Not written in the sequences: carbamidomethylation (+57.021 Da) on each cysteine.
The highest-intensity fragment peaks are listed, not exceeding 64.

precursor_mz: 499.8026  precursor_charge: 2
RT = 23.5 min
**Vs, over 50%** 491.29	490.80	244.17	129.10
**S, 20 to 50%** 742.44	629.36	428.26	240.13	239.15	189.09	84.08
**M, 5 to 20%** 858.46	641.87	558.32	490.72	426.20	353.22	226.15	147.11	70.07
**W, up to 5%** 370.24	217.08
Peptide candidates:
* QKIAGKEPK, probability 0.99
Modified residues: none
Formula: C44H79N13O13
Calculated monoisotopic mass: 997.5920 Da
Protein: Tail-specific protease prc (prc, Q88M55)
Location: 190-198
Measured neutral mass: 997.591 Da
Order taken from the database: Q1-K2, G5-E7
Explained peaks:
129.10  y1-H2O
491.29  parent-NH3²⁺
490.80  parent-H2O²⁺
244.17  y2
240.13  b2-NH3
742.44  y7
239.15  b2-H2O
629.36  y6
84.08  Imm-K-NH3
558.32  y5
147.11  y1
70.07  Imm-P
226.15  y2-H2O
353.22  b3-NH3
370.24  b3

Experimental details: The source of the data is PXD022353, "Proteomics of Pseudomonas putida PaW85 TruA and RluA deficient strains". Sample organism: Pseudomonas putida KT2440. Sample details: strain: PaW85 (KT2440 isogenic); material: whole cells; genotype: rluA deletion; medium: M9 glucose + casamino acids; time: mid-log phase. Enzymatic digestion was performed using trypsin. Acquisition was done on LTQ Orbitrap XL.